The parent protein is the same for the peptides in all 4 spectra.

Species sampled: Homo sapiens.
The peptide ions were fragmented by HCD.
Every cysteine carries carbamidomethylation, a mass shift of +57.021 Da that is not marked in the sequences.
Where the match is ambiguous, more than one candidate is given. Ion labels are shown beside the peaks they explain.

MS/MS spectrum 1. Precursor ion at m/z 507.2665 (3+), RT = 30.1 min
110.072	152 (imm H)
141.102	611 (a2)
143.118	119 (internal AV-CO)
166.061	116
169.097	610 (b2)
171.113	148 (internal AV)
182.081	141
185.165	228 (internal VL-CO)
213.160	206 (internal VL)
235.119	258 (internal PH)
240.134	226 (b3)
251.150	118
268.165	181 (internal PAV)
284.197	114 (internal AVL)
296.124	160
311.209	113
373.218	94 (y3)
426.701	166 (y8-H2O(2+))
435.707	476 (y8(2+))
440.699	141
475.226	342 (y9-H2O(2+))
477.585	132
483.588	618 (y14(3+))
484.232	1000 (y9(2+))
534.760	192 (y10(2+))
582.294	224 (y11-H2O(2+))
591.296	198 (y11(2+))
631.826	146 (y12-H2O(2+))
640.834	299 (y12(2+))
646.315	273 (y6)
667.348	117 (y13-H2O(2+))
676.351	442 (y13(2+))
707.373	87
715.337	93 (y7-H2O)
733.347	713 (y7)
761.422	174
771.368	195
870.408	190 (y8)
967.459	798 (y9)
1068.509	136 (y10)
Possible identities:
* APAVLTPHSGSETPR	confident, 99%

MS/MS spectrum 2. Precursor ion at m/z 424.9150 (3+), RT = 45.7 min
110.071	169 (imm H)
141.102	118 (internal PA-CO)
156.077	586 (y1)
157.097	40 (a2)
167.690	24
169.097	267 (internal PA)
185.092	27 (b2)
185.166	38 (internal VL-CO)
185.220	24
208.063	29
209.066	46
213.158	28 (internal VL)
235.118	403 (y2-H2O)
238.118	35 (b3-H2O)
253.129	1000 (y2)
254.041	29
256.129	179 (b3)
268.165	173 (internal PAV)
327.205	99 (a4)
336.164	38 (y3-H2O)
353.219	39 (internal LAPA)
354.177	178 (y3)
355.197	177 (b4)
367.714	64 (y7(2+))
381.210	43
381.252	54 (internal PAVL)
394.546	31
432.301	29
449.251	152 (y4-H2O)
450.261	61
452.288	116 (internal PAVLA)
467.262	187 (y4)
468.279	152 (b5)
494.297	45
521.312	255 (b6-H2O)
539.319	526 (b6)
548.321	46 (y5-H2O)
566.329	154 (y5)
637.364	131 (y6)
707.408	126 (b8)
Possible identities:
* SPAVLAPAVLTPH	confident, 99%

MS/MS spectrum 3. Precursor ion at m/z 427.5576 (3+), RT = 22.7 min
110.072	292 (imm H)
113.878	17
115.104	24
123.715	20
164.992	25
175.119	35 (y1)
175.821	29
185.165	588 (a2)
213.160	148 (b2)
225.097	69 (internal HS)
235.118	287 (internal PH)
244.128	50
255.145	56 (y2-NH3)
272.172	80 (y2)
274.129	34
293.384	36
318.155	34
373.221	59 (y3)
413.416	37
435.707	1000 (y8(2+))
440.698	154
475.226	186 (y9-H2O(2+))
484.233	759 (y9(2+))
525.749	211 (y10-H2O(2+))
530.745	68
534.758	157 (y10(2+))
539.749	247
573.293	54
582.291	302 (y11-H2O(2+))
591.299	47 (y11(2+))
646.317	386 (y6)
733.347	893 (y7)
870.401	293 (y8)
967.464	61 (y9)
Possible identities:
* VLTPHSGSETPR	confident, 99%

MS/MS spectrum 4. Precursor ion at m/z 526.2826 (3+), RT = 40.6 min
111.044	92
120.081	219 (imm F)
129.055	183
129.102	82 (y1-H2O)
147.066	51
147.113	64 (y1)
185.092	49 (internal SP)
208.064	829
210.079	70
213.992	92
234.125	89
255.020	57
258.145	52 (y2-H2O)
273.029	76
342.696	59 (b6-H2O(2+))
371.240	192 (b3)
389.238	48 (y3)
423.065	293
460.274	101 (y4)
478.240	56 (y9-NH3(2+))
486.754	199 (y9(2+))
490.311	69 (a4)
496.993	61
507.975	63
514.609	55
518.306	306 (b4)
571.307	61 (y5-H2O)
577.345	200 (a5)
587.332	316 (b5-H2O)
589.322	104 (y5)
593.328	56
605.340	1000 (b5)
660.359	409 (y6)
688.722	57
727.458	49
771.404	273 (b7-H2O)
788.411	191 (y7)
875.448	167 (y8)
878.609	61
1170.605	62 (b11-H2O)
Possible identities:
* RTIFSPSQAEALEK	confident, 99%

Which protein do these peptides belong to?
Paired box protein Pax-4 (PAX4, O43316).

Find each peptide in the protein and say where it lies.
SPAVLAPAVLTPH (144-156), APAVLTPHSGSETPR (149-163), VLTPHSGSETPR (152-163), RTIFSPSQAEALEK (174-187).

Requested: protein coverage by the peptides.
In residues: 34 of 350, or 10%.